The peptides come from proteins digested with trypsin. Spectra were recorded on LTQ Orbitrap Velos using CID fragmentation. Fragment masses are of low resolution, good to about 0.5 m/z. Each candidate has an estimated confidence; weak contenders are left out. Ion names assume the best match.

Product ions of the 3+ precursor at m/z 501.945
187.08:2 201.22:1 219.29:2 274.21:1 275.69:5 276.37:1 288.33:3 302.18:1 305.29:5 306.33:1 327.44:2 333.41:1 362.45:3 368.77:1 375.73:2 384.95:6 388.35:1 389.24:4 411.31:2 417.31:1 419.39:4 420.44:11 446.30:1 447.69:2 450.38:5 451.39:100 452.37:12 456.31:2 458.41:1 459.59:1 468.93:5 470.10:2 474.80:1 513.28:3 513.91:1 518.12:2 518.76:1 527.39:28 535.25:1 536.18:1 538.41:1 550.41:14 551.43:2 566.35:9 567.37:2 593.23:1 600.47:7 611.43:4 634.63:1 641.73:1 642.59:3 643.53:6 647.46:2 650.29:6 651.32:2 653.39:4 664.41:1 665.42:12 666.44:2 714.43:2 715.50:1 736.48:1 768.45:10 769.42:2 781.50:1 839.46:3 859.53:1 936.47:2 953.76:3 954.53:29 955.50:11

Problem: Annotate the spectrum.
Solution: 451.39 y1; 954.53 b7; 527.39 b8^2; 550.41 y2; 452.37 y1 13C; 665.42 y3; 420.44 b6^2; 955.50 b7 13C; 768.45 b5; 566.35 b3; 384.95 b5^2; 468.93 b7-18^2; 653.39 b4; 419.39 b2; 839.46 b6; 666.44 y3 13C; 567.37 b3 13C; 769.42 b5 13C; 647.46 y3-18; 936.47 b7-18; 551.43 y2 13C

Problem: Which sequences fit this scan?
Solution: (itraq8)-GGFSDADVK(itraq8)
Confidence in the match: very high, 99%

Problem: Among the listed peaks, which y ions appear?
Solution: y1, y2 and y3.

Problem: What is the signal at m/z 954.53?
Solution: The peak at m/z 954.53 comes from b7, that is, the first 7 residues (GGFSDAD), charge 1+.

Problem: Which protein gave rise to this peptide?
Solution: Thyroid hormone receptor-associated protein 3 (Thrap3, Q5M7V8, Rattus norvegicus), residues 376 to 384 (shared; other genes: 1).